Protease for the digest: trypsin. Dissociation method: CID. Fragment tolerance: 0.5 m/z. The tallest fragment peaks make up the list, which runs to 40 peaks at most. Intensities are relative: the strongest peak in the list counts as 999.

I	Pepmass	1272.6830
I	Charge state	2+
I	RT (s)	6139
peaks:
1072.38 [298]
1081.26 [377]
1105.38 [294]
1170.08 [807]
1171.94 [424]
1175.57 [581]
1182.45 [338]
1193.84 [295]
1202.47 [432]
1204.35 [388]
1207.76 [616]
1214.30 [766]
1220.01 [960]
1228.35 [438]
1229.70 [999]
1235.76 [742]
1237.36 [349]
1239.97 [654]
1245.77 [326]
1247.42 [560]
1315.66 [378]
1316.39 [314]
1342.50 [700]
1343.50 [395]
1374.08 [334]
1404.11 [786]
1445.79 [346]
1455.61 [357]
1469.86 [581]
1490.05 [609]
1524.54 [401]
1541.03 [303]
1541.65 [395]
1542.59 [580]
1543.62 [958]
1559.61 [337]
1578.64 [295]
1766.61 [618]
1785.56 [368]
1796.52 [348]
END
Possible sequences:
1. ELFLKEEISLLEDLNQVIENR, probability 90%
Modified residues: none
Precursor mass error: +1.2 ppm
Explained intensity: 17%
Measured neutral mass: 2543.351 Da
Order taken from the database: E1-I8, E12-D13, L14-R21
Fragment matches: 1072.38 (b9-NH3); 1202.47 (b10); 1315.66 (b11); 1342.50 (y11); 1343.50 (y11 iso1); 1455.61 (y12); 1542.59 (y13); 1559.61 (b13)